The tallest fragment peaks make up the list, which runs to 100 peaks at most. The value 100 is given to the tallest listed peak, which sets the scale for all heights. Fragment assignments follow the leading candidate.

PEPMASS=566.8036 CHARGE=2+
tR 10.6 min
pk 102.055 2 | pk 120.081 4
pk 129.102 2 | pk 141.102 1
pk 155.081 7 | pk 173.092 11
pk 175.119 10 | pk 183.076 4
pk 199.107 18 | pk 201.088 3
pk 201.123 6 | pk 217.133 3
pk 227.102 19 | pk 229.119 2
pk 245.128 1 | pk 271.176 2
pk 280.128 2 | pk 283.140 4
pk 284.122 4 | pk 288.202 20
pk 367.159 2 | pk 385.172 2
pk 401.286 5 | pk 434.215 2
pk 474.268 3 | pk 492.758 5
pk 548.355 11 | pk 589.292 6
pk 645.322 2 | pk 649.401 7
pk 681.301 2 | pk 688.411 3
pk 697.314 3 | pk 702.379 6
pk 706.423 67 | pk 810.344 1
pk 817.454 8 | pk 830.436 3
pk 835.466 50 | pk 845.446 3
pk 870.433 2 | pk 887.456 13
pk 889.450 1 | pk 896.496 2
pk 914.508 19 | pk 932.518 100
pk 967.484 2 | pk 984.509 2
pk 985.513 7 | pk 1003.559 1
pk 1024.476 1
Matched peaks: 175.119 = y1 +R, 288.202 = y2 +I, 401.286 = y3 +L, 548.355 = y4 +F, 649.401 = y5 +T, 706.423 = y6 +G, 835.466 = y7 +E, 932.518 = y8 +P, 1003.559 = y9 +A, 201.088 = b2 +EA, 271.176 = y2-NH3, 688.411 = y6-H2O, 817.454 = y7-H2O, 914.508 = y8-H2O, 183.076 = b2-H2O, 280.128 = b3-H2O, 102.055 = a1, 173.092 = a2, 199.107 = int(PE-CO), 227.102 = int(PE), 284.122 = int(PEG), 385.172 = int(PEGT), 645.322 = int(PEGTFL), 120.081 = imm(F)
Best match: EAPEGTFLIR 99%
Modified residues: none
Calculated monoisotopic mass: 1131.5924 Da
Mass error: +0.2 ppm
Intensity explained: 80%
Cleavages seen: 9 of 9
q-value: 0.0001

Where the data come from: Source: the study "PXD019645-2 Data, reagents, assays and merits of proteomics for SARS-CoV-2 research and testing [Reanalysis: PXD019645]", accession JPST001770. The digesting enzyme was trypsin. MS/MS acquired on Orbitrap Fusion Lumos.